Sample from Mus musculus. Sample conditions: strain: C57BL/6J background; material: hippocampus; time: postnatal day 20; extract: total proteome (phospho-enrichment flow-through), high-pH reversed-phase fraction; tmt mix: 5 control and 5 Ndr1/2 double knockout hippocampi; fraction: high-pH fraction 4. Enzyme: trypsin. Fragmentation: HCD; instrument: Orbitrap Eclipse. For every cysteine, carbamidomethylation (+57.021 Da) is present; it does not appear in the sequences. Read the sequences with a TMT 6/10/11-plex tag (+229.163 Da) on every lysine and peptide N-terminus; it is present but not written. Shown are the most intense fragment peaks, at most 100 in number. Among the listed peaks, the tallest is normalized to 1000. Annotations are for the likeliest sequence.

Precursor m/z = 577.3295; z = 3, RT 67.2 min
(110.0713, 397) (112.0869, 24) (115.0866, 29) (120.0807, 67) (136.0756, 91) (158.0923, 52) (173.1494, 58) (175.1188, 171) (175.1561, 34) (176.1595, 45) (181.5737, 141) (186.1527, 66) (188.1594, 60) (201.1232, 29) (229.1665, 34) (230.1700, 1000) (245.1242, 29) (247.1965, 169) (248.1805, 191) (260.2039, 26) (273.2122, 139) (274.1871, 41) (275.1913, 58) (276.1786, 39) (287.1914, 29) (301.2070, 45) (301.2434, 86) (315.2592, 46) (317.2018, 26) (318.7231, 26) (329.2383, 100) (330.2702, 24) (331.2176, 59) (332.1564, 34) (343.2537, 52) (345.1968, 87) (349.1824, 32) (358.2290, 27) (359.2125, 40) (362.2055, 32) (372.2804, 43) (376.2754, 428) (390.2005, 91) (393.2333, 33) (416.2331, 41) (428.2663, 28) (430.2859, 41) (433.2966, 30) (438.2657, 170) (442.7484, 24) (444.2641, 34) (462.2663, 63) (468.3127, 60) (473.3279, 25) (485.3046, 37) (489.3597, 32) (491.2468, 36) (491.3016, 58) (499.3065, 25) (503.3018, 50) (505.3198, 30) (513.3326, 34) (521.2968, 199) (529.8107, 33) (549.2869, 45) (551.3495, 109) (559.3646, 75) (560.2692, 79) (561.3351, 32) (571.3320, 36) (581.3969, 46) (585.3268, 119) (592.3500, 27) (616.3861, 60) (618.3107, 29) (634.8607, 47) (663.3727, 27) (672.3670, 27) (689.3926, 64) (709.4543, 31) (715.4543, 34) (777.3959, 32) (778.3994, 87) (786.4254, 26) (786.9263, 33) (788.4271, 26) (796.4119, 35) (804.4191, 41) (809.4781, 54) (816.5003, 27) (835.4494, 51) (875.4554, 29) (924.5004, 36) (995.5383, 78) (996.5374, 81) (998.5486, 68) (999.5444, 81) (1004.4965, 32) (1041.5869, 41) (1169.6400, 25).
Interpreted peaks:
m/z 175.1188: y1
m/z 349.1824: y3
m/z 462.2663: y4
m/z 561.3351: y5
m/z 689.3926: y6
m/z 345.1968: y6(2+)
m/z 804.4191: y7
m/z 875.4554: y8
m/z 1004.4965: y9
m/z 329.2383: b1
m/z 428.2663: b5(2+)
m/z 1041.5869: b7
m/z 521.2968: b7(2+)
m/z 1169.6400: b8
m/z 585.3268: b8(2+)
m/z 634.8607: b9(2+)
m/z 158.0923: y1-NH3
m/z 245.1242: y2-NH3
m/z 332.1564: y3-NH3
m/z 672.3670: y6-NH3
m/z 468.3127: b2-NH3
m/z 581.3969: b3-NH3
m/z 709.4543: b4-NH3
m/z 301.2434: a1
m/z 112.0869: imm R-NH3
m/z 230.1700: intact tag
Peptide: VRLQEADQVLSSR, probability 99%
Error: -1.1 ppm; Intensity explained: 35%; Bonds covered: 9 of 12; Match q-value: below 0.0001; From protein: Golgin subfamily A member 5 (Golga5, Q9QYE6); Position in protein: 304-316; Taxon: Mus musculus; Measured neutral mass: 1728.967 Da